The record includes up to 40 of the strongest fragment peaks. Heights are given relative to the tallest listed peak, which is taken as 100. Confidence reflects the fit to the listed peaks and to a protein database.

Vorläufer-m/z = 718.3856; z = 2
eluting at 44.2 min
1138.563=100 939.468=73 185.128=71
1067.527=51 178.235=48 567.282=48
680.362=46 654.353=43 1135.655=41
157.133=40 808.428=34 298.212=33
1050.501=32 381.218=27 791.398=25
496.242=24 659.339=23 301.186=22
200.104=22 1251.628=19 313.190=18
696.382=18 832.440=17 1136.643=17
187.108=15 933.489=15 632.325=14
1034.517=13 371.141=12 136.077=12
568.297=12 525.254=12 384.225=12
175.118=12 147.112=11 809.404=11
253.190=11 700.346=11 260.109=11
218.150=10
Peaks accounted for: {"y1": 147.112, "y2": 218.150, "y3": 381.218, "y4": 496.242, "y5": 567.282, "y6": 680.362, "y7": 808.428, "y8": 939.468, "y9": 1067.527, "y10": 1138.563, "y11": 1251.628, "b2": 185.128, "b3": 298.212, "y7-NH3": 791.398, "y9-NH3": 1050.501, "y9-H2O^2": 525.254, "a2": 157.133, "internal-AQ": 200.104, "internal-QM": 260.109, "internal-IAQ": 313.190, "internal-AIAQ": 384.225, "imm Y": 136.077}
Proposed peptide: LAIAQMQLADYAK [0.99]
Modified residues: none; Mass error: +1.8 ppm; Bond coverage: 11 of 12; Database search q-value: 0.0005; Precursor neutral mass: 1434.757 Da; Residues the ladder does not order: L1-A2

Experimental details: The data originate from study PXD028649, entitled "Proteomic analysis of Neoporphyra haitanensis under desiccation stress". The sample was obtained from Pyropia haitanensis. The sample: material: thalli; treatment: desiccation to 5% relative water content. Proteins were digested with trypsin. Spectra were recorded on Orbitrap Fusion Lumos using HCD fragmentation.